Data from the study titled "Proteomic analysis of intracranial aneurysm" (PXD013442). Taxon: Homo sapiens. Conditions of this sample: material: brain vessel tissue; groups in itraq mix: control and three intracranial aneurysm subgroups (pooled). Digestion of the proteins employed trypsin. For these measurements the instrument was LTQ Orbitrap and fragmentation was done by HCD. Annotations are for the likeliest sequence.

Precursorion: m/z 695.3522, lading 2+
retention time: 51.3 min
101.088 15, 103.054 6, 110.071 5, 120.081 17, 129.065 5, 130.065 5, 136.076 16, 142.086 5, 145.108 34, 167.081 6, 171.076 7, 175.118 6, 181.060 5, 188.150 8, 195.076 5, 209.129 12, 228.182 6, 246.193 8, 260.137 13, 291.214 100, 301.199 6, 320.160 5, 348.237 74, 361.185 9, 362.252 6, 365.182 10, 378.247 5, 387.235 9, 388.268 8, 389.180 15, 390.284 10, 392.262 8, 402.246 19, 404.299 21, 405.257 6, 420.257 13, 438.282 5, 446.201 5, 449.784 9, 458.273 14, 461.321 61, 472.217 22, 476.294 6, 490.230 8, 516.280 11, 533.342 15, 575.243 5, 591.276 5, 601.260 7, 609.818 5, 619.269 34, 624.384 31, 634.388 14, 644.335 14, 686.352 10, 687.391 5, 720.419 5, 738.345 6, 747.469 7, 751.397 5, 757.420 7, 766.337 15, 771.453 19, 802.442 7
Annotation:
ion	m/z
y1 +K[+144.1021]	291.214
y2 +G	348.237
y3 +L	461.321
y4 +Y	624.384
y5 +F	771.453
b1 +[+144.1021]-D	260.137
b2 +E	389.180
b3 +T	490.230
b4 +E	619.269
b5 +F	766.337
b3-H2O	472.217
b4-H2O	601.260
a2	361.185
a4	591.276
a5	738.345
parent-H2O²⁺	686.352
Imm-F	120.081
Imm-Y	136.076
whole tag	145.108
Likeliest peptide: [+144.1021]-DETEFYLGK[+144.1021] - 90%
Calculated mass: 1388.7067 Da
Precursor error: -12.1 ppm
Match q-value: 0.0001